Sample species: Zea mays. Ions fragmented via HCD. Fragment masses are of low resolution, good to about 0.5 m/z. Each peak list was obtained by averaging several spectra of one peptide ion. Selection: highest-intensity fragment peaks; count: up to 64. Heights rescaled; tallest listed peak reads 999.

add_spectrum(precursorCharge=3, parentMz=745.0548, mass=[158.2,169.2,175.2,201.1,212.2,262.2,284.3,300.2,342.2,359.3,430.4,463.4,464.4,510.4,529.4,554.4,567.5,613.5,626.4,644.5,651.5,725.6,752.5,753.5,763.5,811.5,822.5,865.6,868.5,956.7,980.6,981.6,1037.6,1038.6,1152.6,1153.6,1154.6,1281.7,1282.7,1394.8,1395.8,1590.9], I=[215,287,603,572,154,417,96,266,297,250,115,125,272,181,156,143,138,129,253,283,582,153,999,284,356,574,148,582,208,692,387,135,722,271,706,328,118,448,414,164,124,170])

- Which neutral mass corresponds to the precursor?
  The value is 2232.143 Da, the product of (m/z − 1.00728) and 3.

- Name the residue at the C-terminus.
  That is arginine (R).

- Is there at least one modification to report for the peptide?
  No reportable modification.

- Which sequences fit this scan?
  NPFGKVPVLEDGDLTLFESR (99%)

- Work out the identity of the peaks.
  {"175.2": "y1", "262.2": "y2", "651.5": "y5", "752.5": "y6", "865.6": "y7", "980.6": "y8", "1037.6": "y9", "1152.6": "y10", "1281.7": "y11", "1394.8": "y12", "1590.9": "y14", "212.2": "b2", "359.3": "b3", "158.2": "y1-NH3", "342.2": "b3-NH3", "626.4": "b6-NH3", "822.5": "b8-NH3", "753.5": "y6 isotope", "981.6": "y8 isotope", "1038.6": "y9 isotope", "1153.6": "y10 isotope", "1282.7": "y11 isotope", "1395.8": "y12 isotope"}

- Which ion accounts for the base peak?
  Peak m/z 752.5 -> y6: the last 6 residues (TLFESR), charge 1+.